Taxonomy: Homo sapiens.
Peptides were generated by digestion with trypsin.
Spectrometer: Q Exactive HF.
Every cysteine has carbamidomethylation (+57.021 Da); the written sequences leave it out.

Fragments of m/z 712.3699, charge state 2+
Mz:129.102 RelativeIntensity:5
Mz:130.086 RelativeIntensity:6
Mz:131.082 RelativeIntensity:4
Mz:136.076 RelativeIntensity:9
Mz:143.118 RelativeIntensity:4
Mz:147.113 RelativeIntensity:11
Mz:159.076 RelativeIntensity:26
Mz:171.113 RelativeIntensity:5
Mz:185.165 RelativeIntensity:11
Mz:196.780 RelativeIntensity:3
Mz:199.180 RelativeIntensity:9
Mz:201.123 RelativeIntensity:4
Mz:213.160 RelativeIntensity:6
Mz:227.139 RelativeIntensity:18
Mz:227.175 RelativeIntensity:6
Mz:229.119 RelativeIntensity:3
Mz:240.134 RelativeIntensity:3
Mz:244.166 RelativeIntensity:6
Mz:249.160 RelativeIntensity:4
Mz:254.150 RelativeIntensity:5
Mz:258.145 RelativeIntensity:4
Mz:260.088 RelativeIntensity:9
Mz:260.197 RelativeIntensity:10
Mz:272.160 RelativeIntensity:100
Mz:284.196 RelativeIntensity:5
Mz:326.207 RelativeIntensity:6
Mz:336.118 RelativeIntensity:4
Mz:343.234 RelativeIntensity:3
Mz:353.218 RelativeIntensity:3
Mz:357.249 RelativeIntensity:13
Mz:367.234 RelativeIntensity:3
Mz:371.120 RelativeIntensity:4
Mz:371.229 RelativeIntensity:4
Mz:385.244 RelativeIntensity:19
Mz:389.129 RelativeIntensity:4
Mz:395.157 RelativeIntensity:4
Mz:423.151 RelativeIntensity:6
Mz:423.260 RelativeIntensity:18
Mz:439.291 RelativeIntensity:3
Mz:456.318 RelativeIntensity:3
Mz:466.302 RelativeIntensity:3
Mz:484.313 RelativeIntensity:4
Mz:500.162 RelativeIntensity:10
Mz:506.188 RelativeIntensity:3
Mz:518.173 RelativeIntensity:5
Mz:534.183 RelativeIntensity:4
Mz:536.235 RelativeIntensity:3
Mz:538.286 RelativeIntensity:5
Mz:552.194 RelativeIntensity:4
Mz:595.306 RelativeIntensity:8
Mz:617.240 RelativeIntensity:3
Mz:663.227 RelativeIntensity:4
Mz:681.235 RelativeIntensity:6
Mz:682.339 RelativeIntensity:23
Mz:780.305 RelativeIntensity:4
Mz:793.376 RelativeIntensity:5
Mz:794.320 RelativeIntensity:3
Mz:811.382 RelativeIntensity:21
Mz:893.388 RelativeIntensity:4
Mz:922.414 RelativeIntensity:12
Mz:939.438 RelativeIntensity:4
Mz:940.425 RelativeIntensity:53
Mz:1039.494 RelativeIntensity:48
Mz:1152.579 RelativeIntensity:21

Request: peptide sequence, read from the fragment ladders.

The precursor has m/z 712.3699 and charge 2+, which gives a neutral mass of 1422.725 Da.

Start at 19.018 (water plus a proton) and follow the y series from the C-terminus:
y1 147.113: +128.095 = K
y2 260.197: +113.084 = L/I
y3 423.260: +163.063 = Y
y4 538.286: +115.026 = D
y5 595.306: +57.020 = G
y6 682.339: +87.033 = S
y7 811.382: +129.043 = a mass that would fit E
y8 940.425: +129.043 = E
y9 1039.494: +99.069 = V
y10 1152.579: +113.085 = L/I
From: last y ion; to: whole peptide (MH+); difference: 271.15 = a gap, left open

For the b series, read from the N-terminus and start from a proton (1.007):
b2 159.076: +158.069 = a gap, perhaps A + S, or G + T
b3 272.160: +113.084 = L/I
b4 385.244: +113.084 = L/I
b5 484.313: +99.069 = V

These steps get as far as <158.069>LLVE<129.043>SGDYLK, leaving the gaps open. Mass does not tell L from I, so L stands for either.

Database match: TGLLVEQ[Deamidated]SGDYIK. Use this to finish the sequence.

TG weighs 158.069, for the gap of 158.069.
Q[Deamidated] weighs 129.043, for the gap of 129.043.
Whole peptide: calculated 1422.724 Da, measured 1422.725.

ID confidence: 0.99
Fragment annotation:
- 272.16: b_3
- 940.43: y_8
- 1039.49: y_9
- 159.08: b_2
- 682.34: y_6
- 811.38: y_7
- 1152.58: y_10
- 385.24: b_4
- 423.26: y_3
- 357.25: a_4
- 922.41: y_8-H2O
- 147.11: y_1
- 185.17: int(LV-CO)
- 260.20: y_2
- 199.18: int(LL-CO)
- 136.08: imm. Y
- 260.09: int(SGD)
- 595.31: y_5
- 130.09: y_1-NH3
- 227.18: int(LL)
- 244.17: a_3
- 423.15: int(SGDY)
- 213.16: int(LV)
- 129.10: y_1-H2O
- 793.38: y_7-H2O
- 284.20: int(GLL)
- 171.11: int(GL)
- 538.29: y_4
- 254.15: b_3-H2O
- 201.12: int(VE-CO)
- 484.31: b_5
- 143.12: int(GL-CO)
- 389.13: int(Q[Deamidated]SGD)
- 131.08: a_2
- 336.12: int(GDY)
- 367.23: b_4-H2O
- 456.32: a_5
- 229.12: int(VE)
- 466.30: b_5-H2O